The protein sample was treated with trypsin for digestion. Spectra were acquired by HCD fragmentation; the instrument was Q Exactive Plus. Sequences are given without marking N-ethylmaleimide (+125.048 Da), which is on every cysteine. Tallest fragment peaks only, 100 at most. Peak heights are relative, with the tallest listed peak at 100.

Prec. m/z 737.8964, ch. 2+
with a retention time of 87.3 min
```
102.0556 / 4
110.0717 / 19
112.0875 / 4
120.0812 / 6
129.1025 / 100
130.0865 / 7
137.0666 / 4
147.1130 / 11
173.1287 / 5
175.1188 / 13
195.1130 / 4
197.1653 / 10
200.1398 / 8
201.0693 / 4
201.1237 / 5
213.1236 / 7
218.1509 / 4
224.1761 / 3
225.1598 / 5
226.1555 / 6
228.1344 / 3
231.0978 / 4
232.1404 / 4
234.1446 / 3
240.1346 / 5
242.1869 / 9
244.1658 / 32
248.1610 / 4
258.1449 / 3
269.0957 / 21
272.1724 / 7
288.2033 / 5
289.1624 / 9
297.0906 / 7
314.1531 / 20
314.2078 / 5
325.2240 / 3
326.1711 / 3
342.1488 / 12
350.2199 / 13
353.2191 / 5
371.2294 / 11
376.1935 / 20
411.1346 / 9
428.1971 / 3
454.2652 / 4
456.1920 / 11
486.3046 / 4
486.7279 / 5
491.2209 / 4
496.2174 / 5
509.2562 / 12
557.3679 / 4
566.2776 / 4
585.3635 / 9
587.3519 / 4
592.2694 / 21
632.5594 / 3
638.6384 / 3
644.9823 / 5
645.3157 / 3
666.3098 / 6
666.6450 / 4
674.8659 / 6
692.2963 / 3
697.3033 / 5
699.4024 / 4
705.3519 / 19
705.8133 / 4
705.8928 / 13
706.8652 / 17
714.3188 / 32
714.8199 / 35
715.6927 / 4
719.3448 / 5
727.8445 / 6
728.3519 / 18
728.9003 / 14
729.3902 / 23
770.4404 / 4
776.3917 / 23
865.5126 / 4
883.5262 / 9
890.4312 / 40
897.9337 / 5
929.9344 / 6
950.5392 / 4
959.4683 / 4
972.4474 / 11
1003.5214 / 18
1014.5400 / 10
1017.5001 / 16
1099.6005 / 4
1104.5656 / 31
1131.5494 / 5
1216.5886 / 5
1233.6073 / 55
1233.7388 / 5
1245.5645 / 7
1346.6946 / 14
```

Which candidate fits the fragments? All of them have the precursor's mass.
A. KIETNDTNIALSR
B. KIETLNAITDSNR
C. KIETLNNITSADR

KIETLNAITDSNR, choice B. Matched b and y ion counts: 7 for A, 19 for B and 11 for C.

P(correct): 99%
Fragment matches:
  1233.61 y11
  890.43 y8
  1104.57 y10
  729.39 precursor-NH3^2
  776.39 y7
  592.27 y5
  376.19 y3
  705.35 y6
  1003.52 y9
  1346.69 y12
  175.12 y1
  371.23 b3
  242.19 b2
  883.53 b8
  585.36 b5
  289.16 y2
  353.22 b3-H2O
  225.16 b2-NH3
  1216.59 y11-NH3
  557.37 a5
  491.22 y4
  112.09 immonium R-NH3
  1099.60 b10
  770.44 b7
  699.40 b6
  454.27 b4-H2O
  102.06 immonium E
  865.51 b8-H2O
  224.18 b2-H2O